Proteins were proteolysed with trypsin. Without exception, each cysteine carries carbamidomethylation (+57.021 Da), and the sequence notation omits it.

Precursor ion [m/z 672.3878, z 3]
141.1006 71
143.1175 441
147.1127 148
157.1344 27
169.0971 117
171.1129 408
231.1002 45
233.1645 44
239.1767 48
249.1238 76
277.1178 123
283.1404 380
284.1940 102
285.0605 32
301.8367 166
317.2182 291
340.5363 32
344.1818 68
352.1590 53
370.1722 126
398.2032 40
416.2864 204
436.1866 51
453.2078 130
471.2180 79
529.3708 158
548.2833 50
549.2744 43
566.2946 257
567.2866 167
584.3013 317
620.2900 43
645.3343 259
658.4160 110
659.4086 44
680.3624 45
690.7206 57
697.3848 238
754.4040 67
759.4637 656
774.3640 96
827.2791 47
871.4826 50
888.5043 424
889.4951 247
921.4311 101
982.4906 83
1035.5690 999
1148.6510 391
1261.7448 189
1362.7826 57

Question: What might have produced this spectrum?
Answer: GIIPANSTLIFETELVGIK (99%)

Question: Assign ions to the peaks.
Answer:
- 141.1006: int PA-CO
- 143.1175: a2
- 147.1127: y1
- 169.0971: int PA
- 171.1129: b2
- 249.1238: int FE-CO
- 277.1178: int FE
- 283.1404: int PAN
- 284.1940: b3
- 317.2182: y3
- 344.1818: int TEL
- 370.1722: int PANS
- 416.2864: y4
- 471.2180: int PANST
- 529.3708: y5
- 584.3013: int PANSTL
- 658.4160: y6
- 754.4040: b8
- 759.4637: y7
- 871.4826: y8-NH3
- 888.5043: y8
- 1035.5690: y9
- 1148.6510: y10
- 1261.7448: y11
- 1362.7826: y12

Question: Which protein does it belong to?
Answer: peptidylprolyl isomerase (SMACR_04446, A0A8S8ZUN0), residues 152 to 170.

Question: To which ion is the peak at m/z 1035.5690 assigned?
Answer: The annotation at m/z 1035.5690 is y9, which stands for the last 9 residues (FETELVGIK), charge 1+.

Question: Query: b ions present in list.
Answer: b2, b3 and b8.